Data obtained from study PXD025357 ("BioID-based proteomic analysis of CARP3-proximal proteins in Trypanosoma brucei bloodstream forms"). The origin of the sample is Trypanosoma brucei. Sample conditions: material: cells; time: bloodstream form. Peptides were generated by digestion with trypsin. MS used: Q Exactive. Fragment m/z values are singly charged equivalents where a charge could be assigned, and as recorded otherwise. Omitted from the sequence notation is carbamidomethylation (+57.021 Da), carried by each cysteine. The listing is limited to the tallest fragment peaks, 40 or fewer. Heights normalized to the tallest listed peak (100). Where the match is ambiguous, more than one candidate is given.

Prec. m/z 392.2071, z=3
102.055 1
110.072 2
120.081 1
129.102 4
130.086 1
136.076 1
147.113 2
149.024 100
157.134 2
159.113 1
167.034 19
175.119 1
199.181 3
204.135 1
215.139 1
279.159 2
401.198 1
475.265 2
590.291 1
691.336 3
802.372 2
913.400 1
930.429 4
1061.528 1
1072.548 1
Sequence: LLEQTDGRDK (90%)
Monoisotopic mass: 1173.5990 Da
Precursor mass error: +0.4 ppm
Explained intensity: 16%
Bonds covered: 5 of 9
Source protein: Glycosomal membrane protein, putative (Tb11.01.3370, Q383C6)
Residues: 10-19
Precursor neutral mass: 1173.599 Da
Order not fixed by the main ion series: L2-Q4, G7-D9
Fragment matches: y1 at 147.113; y4 at 475.265; y5 at 590.291; y6 at 691.336; y9 at 1061.528; y1-H2O at 129.102; y1-NH3 at 130.086; y7-NH3 at 802.372; y7-H2O++ at 401.198; y8-H2O at 930.429; a2 at 199.181; imm E at 102.055